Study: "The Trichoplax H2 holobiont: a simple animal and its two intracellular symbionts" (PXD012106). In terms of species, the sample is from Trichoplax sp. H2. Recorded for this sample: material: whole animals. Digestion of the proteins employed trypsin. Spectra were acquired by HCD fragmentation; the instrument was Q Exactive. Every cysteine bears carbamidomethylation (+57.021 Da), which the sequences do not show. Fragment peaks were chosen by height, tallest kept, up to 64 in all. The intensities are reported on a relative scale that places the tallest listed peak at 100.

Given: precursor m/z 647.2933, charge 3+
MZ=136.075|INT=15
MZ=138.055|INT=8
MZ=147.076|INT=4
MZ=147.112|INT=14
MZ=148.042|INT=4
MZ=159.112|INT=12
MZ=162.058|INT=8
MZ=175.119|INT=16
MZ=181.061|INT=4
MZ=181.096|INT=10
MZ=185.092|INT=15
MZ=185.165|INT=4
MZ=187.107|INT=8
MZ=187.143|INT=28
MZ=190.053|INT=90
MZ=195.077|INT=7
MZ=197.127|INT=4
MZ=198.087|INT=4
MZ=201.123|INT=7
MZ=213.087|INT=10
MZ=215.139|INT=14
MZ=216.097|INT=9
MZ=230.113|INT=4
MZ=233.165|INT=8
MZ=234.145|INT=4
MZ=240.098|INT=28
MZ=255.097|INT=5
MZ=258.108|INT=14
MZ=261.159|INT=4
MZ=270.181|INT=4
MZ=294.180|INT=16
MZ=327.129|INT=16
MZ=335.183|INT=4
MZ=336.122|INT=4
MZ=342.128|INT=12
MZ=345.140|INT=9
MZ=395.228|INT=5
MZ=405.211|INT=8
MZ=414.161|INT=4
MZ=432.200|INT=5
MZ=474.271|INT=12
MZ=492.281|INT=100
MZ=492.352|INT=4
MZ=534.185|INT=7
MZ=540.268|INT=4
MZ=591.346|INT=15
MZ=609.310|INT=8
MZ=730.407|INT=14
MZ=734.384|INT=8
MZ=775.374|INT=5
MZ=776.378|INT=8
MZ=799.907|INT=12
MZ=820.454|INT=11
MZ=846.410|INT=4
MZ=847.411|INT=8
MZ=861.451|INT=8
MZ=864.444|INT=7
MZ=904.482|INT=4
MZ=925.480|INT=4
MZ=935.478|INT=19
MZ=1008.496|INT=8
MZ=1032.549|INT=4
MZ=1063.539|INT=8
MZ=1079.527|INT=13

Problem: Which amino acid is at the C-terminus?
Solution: Lysine, i.e. K.

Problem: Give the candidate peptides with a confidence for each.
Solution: (ac)-M(ox)EQSSQQQDTQVPTFK, 0.99

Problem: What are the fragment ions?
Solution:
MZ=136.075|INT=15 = ?
MZ=138.055|INT=8 = ?
MZ=147.076|INT=4 = ?
MZ=147.112|INT=14 = y1
MZ=148.042|INT=4 = ?
MZ=159.112|INT=12 = ?
MZ=162.058|INT=8 = a1
MZ=175.119|INT=16 = ?
MZ=181.061|INT=4 = ?
MZ=181.096|INT=10 = ?
MZ=185.092|INT=15 = ?
MZ=185.165|INT=4 = ?
MZ=187.107|INT=8 = ?
MZ=187.143|INT=28 = ?
MZ=190.053|INT=90 = b1
MZ=195.077|INT=7 = ?
MZ=197.127|INT=4 = int VP
MZ=198.087|INT=4 = int QS-H2O
MZ=201.123|INT=7 = ?
MZ=213.087|INT=10 = ?
MZ=215.139|INT=14 = ?
MZ=216.097|INT=9 = int QS
MZ=230.113|INT=4 = int TQ
MZ=233.165|INT=8 = ?
MZ=234.145|INT=4 = ?
MZ=240.098|INT=28 = int EQ-H2O
MZ=255.097|INT=5 = b2-CH4SO
MZ=258.108|INT=14 = int EQ
MZ=261.159|INT=4 = ?
MZ=270.181|INT=4 = ?
MZ=294.180|INT=16 = y2
MZ=327.129|INT=16 = int EQS-H2O
MZ=335.183|INT=4 = ?
MZ=336.122|INT=4 = ?
MZ=342.128|INT=12 = ?
MZ=345.140|INT=9 = int EQS
MZ=395.228|INT=5 = y3
MZ=405.211|INT=8 = ?
MZ=414.161|INT=4 = ?
MZ=432.200|INT=5 = ?
MZ=474.271|INT=12 = y4-H2O
MZ=492.281|INT=100 = y4
MZ=492.352|INT=4 = ?
MZ=534.185|INT=7 = b4
MZ=540.268|INT=4 = ?
MZ=591.346|INT=15 = y5
MZ=609.310|INT=8 = ?
MZ=730.407|INT=14 = ?
MZ=734.384|INT=8 = ?
MZ=775.374|INT=5 = ?
MZ=776.378|INT=8 = ?
MZ=799.907|INT=12 = ?
MZ=820.454|INT=11 = y7
MZ=846.410|INT=4 = ?
MZ=847.411|INT=8 = ?
MZ=861.451|INT=8 = ?
MZ=864.444|INT=7 = ?
MZ=904.482|INT=4 = ?
MZ=925.480|INT=4 = ?
MZ=935.478|INT=19 = y8
MZ=1008.496|INT=8 = ?
MZ=1032.549|INT=4 = ?
MZ=1063.539|INT=8 = y9
MZ=1079.527|INT=13 = ?

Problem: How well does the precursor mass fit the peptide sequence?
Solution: Compared with the calculated m/z (647.2949), the error amounts to -2.5 ppm.